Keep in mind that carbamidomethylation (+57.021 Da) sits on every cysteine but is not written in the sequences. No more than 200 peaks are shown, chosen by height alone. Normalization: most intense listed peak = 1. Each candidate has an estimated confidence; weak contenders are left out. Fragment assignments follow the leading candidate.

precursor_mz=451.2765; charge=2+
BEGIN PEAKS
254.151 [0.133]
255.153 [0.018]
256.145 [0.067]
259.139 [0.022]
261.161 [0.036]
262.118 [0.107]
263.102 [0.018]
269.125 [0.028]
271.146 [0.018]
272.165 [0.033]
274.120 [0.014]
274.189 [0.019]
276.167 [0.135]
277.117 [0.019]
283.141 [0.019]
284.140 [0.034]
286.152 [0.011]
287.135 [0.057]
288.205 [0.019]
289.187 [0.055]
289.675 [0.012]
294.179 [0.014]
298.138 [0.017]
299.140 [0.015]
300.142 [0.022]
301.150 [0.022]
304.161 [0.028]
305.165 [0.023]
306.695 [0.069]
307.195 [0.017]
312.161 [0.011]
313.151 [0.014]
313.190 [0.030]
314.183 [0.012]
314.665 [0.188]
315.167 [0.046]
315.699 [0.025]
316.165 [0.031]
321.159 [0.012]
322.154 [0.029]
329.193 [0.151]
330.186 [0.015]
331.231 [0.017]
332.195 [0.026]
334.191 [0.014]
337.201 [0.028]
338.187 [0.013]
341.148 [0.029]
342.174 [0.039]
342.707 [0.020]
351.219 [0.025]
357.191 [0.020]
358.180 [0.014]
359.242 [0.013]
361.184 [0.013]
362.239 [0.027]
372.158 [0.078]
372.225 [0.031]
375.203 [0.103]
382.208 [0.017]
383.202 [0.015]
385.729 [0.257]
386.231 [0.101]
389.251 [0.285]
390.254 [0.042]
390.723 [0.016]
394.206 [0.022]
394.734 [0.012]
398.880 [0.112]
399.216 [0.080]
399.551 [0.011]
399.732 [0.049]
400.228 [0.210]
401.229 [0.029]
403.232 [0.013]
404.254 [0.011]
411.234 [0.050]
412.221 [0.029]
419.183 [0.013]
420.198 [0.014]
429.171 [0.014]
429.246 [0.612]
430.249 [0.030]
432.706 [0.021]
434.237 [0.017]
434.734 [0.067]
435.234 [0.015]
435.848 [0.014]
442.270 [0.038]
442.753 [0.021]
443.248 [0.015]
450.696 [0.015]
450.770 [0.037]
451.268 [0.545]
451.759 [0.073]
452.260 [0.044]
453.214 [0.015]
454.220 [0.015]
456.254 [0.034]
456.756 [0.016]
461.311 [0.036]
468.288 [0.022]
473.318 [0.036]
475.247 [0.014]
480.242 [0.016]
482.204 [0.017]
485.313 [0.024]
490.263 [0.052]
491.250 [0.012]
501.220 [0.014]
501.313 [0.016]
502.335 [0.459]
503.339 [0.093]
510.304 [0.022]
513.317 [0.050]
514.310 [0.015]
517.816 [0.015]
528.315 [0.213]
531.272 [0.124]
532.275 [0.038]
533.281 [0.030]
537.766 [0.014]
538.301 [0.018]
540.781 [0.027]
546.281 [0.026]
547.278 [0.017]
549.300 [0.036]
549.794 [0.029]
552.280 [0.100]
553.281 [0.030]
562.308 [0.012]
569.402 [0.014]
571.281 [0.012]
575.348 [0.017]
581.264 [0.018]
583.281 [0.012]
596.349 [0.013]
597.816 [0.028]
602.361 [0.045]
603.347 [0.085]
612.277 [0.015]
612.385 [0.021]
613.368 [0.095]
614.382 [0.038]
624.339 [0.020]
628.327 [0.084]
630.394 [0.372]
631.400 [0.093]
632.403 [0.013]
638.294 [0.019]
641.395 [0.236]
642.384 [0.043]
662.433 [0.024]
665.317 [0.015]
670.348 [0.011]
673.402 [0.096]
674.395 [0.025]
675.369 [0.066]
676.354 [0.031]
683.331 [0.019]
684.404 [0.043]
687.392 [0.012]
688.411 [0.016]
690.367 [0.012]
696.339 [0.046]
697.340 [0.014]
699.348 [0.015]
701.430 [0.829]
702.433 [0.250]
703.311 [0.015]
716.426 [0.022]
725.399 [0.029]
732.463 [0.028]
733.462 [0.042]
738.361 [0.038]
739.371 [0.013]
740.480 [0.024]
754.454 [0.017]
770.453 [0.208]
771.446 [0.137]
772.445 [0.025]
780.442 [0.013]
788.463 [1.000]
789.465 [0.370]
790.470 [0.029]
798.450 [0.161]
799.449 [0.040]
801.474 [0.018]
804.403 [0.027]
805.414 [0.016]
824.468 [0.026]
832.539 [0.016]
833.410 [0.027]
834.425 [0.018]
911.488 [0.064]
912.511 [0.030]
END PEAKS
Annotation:
276.17 y2
389.25 y3
502.34 y4
630.39 y5
315.70 y5++
701.43 y6
351.22 y6++
788.46 y7
394.73 y7++
259.14 y2-NH3
372.23 y3-NH3
485.31 y4-NH3
612.39 y5-H2O
613.37 y5-NH3
306.70 y5-H2O++
684.40 y6-NH3
342.71 y6-NH3++
770.45 y7-H2O
385.73 y7-H2O++
254.15 b3-H2O
382.21 b4-H2O
442.27 p-H2O++
269.13 SAQ-H2O internal
287.14 SAQ internal
313.19 AQL internal
255.15 b3-H2O 13C
307.20 y5-H2O++ 13C
386.23 y7-H2O++ 13C
390.25 y3 13C
503.34 y4 13C
631.40 y5 13C
632.40 y5 13C2
702.43 y6 13C
789.47 y7 13C
790.47 y7 13C2
First choice: LSAQLLTR 0.99
Chemical formula: C39H72N12O12
Precursor error: -0.9 ppm
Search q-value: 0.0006
Protein: Polyketide synthase type I (MXAN_4530, Q1D3S5)
Position in protein: 1811-1818
Taxon: Myxococcus xanthus
Measured neutral mass: 900.538 Da
Residues whose order the peaks leave open: T7-R8
Apparently also in the isolation window: NFLVPQGK [z=2] - b2 262.12, y3 332.20, b3 375.20, y4 429.25, y5 528.32, y6 641.40

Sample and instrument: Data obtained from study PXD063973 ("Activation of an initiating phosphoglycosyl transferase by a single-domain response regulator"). The sample derives from Myxococcus xanthus DK 1622. Sample conditions: strain: DK1622 background; material: cells. Peptides were generated by digestion with trypsin. Fragmentation by HCD; spectra measured on Orbitrap Exploris 480.